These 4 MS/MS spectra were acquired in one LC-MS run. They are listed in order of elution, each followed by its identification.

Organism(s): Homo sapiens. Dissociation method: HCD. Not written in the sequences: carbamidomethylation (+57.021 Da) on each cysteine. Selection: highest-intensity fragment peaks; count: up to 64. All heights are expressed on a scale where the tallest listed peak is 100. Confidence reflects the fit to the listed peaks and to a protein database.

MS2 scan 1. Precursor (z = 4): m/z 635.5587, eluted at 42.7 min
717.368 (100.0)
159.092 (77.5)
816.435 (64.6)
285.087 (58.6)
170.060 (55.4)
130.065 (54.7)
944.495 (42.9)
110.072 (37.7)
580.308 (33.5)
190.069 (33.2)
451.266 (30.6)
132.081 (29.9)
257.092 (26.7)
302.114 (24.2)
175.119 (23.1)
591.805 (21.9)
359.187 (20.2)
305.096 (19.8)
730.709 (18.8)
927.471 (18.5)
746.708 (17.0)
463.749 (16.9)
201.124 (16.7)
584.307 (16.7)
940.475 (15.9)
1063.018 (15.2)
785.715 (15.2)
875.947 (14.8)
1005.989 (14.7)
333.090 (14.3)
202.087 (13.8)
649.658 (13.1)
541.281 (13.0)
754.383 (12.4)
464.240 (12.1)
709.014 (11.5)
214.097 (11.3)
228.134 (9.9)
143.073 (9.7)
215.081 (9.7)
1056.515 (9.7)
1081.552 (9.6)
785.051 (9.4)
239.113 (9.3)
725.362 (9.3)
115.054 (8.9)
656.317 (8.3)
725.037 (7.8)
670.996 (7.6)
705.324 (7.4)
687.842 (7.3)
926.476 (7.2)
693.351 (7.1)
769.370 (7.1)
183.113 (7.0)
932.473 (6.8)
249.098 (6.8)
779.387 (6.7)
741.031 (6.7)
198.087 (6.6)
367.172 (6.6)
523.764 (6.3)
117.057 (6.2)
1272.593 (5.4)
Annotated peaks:
y(5): 717.37
immonium W: 159.09
y(6): 816.44
y(7): 944.50
immonium H: 110.07
y(4): 580.31
y(3): 451.27
b(2): 302.11
y(1): 175.12
y(9) 2+: 591.81
y(5) 2+: 359.19
y(7)-NH3: 927.47
y(18) 3+: 746.71
y(7)-H2O 2+: 463.75
y(14) 3+: 584.31
y(15) 2+: 940.48
y(17) 2+: 1063.02
y(14) 2+: 875.95
y(16) 2+: 1005.99
y(8) 2+: 541.28
y(12) 2+: 754.38
y(7)-NH3 2+: 464.24
y(17) 3+: 709.01
int. LN: 228.13
y(8): 1081.55
y(19) 3+: 785.05
int. TH: 239.11
y(16) 3+: 671.00
y(7)-H2O: 926.48
int. THQ: 367.17
Assignment: WDLNMESRPVETHQVHEYLR 99%
Explained intensity: 57%
Bond coverage: 15 of 19

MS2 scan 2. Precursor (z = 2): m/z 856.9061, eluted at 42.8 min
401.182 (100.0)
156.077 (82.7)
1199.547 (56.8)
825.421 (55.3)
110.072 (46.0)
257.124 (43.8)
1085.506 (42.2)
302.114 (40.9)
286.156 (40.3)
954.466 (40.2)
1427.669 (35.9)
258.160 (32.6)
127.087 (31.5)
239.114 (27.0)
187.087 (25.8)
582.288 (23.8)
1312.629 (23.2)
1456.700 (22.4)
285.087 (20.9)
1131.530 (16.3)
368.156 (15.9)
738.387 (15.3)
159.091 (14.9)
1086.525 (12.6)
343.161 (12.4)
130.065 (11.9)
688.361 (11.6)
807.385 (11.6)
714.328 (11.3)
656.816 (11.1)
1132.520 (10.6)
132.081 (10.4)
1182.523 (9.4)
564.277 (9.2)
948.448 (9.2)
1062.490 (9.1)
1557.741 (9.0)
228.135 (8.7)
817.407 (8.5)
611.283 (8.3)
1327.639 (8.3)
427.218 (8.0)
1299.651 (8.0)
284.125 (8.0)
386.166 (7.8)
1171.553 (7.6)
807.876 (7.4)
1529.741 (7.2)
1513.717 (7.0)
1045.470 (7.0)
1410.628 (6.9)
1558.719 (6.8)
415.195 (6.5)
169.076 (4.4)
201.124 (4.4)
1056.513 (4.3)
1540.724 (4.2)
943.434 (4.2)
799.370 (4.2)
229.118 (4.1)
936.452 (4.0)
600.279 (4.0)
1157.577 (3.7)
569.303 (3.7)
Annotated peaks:
b(3): 401.18
y(1): 156.08
y(10): 1199.55
y(7): 825.42
immonium H: 110.07
y(2): 257.12
y(9): 1085.51
int. WD: 302.11
b(2): 286.16
y(8): 954.47
y(12): 1427.67
a(2): 258.16
y(2)-H2O: 239.11
y(5): 582.29
y(11): 1312.63
b(12): 1456.70
b(9): 1131.53
y(3)-H2O: 368.16
y(6): 738.39
immonium W: 159.09
int. DLN: 343.16
y(13) 2+: 807.39
y(12) 2+: 714.33
y(11) 2+: 656.82
y(10)-NH3: 1182.52
y(5)-H2O: 564.28
b(13): 1557.74
int. LN: 228.14
b(5)-NH3: 611.28
b(11): 1327.64
int. PVET: 427.22
a(11): 1299.65
y(3): 386.17
a(13): 1529.74
y(12)-NH3: 1410.63
int. WDL: 415.20
int. DL-CO: 201.12
b(13)-NH3: 1540.72
int. DL: 229.12
y(8)-H2O: 936.45
y(10) 2+: 600.28
Assignment: VWDLNMESRPVETH 99%
Explained intensity: 80%
Bond coverage: 12 of 13

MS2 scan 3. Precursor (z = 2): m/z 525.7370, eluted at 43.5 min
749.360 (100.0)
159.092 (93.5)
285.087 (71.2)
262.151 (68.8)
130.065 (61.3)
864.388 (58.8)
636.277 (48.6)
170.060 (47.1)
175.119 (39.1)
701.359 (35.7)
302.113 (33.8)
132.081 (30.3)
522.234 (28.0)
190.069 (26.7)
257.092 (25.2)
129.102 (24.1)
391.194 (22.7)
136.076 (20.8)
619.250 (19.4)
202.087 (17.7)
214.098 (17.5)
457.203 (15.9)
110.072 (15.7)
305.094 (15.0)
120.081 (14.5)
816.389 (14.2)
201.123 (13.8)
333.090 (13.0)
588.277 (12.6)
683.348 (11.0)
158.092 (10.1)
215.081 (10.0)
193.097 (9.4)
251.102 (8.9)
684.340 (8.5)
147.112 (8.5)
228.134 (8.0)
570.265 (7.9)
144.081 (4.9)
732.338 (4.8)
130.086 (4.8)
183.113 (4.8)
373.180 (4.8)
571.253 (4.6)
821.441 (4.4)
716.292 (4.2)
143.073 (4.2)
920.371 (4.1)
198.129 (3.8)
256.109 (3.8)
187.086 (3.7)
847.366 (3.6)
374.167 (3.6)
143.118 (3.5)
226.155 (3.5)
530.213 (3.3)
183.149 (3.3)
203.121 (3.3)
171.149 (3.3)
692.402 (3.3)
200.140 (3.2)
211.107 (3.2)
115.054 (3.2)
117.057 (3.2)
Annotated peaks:
y(6): 749.36
immonium W: 159.09
y(2): 262.15
y(7): 864.39
y(5): 636.28
y(1): 175.12
b(2): 302.11
y(4): 522.23
y(3): 391.19
y(5)-NH3: 619.25
y(1)-NH3: 158.09
int. LN: 228.13
y(6)-NH3: 732.34
y(3)-H2O: 373.18
y(7)-NH3: 847.37
y(3)-NH3: 374.17
int. LN-CO: 200.14
Assignment: WDLNMESR 99%
Explained intensity: 46%
Bond coverage: 7 of 7

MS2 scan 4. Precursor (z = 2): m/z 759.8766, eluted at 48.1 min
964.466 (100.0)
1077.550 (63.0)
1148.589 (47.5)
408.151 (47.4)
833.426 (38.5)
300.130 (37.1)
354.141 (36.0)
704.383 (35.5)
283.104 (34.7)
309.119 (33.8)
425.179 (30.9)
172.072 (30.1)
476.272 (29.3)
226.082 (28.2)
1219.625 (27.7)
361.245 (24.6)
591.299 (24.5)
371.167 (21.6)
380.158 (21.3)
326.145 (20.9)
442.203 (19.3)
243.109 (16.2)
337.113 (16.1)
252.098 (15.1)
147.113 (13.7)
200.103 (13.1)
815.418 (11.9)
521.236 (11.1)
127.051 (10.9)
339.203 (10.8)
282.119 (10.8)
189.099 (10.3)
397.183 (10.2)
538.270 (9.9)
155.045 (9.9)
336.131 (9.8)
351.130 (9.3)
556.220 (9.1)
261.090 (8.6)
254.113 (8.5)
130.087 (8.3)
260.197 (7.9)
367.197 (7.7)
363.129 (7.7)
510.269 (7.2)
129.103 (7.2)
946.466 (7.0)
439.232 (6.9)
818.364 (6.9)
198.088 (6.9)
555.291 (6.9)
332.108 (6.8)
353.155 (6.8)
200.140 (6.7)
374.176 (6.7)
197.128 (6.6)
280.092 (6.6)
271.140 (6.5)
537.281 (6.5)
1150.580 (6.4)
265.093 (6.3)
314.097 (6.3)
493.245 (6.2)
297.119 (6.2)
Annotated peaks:
y(8): 964.47
y(9): 1077.55
y(10): 1148.59
y(7): 833.43
b(3): 300.13
b(4)-NH3: 354.14
y(6): 704.38
b(3)-NH3: 283.10
b(5)-NH3: 425.18
b(2): 172.07
y(4): 476.27
y(11): 1219.63
y(3): 361.25
y(5): 591.30
b(4): 371.17
b(5): 442.20
int. NQ: 243.11
y(1): 147.11
int. QA: 200.10
y(7)-H2O: 815.42
b(3)-H2O: 282.12
b(2)-NH3: 155.05
int. ME: 261.09
y(1)-NH3: 130.09
y(2): 260.20
y(1)-H2O: 129.10
b(6): 555.29
int. DDT: 332.11
b(4)-H2O: 353.16
int. IME: 374.18
int. QAA: 271.14
b(6)-H2O: 537.28
int. DDT-H2O: 314.10
Assignment: GNQAAIMELDDTLK 99%
Explained intensity: 67%
Bond coverage: 12 of 13